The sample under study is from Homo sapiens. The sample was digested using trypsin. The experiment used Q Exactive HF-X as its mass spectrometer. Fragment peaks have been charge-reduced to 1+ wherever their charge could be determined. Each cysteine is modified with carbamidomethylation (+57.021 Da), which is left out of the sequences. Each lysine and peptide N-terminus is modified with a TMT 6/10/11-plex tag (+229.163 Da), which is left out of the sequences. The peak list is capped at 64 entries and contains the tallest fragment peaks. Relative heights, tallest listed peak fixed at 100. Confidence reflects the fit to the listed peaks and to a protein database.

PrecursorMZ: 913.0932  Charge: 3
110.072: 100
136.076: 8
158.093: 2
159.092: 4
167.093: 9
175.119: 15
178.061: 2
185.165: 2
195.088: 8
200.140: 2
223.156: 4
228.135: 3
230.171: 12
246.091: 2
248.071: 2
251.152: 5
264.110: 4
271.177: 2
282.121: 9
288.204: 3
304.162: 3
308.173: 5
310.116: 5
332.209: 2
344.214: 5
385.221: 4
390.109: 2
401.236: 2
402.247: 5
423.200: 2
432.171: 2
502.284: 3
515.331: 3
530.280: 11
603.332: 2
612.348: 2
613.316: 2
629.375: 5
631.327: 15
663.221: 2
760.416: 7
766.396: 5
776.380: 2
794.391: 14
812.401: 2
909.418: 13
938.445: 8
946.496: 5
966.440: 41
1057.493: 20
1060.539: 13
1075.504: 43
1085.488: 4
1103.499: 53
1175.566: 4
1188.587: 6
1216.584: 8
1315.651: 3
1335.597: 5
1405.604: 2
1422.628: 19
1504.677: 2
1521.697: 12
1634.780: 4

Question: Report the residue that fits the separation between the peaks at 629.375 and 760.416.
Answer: Gap: 131.041 | Match: methionine (M) | Residue mass: 131.040

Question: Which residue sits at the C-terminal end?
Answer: R (arginine).

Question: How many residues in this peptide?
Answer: 21 residues.

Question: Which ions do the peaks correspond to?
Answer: 175.119 = y1, 288.204 = y2, 402.247 = y3, 515.331 = y4, 629.375 = y5, 760.416 = y6, 946.496 = y7, 1060.539 = y8, 1175.566 = y9, 1335.597 = y10, 1422.628 = y11, 1521.697 = y12, 1634.780 = y13, 344.214 = b1, 401.236 = b2, 530.280 = b3, 631.327 = b4, 794.391 = b5, 909.418 = b6, 966.440 = b7, 1103.499 = b8, 1216.584 = b9, 1315.651 = b10, 158.093 = y1-NH3, 271.177 = y2-NH3, 385.221 = y3-NH3, 612.348 = y5-NH3, 1405.604 = y11-NH3, 1504.677 = y12-NH3, 613.316 = b4-H2O, 776.380 = b5-H2O, 1085.488 = b8-H2O, 502.284 = a3, 603.332 = a4, 766.396 = a5, 938.445 = a7, 1075.504 = a8, 1188.587 = a9, 167.093 = int(GH-CO), 195.088 = int(GH), 200.140 = int(NI-CO), 223.156 = int(HL-CO), 228.135 = int(NI), 246.091 = int(MN), 248.071 = int(SC), 251.152 = int(HL), 308.173 = int(GHL), 310.116 = int(N[+0.9840]GH), 390.109 = int(CDN), 423.200 = int(N[+0.9840]GHL), 432.171 = int(NWM), 110.072 = imm. H, 136.076 = imm. Y, 159.092 = imm. W, 230.171 = whole tag

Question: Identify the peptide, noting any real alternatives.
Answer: NGETYN[+0.9840]GHLVSCDNWMNINLR (99%)

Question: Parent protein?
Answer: U6 snRNA-associated Sm-like protein LSm4 (LSM4, Q9Y4Z0), residues 21 to 41.

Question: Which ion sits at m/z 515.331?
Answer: The peak at m/z 515.331 comes from y4, that is, the last 4 residues (INLR), charge 1+.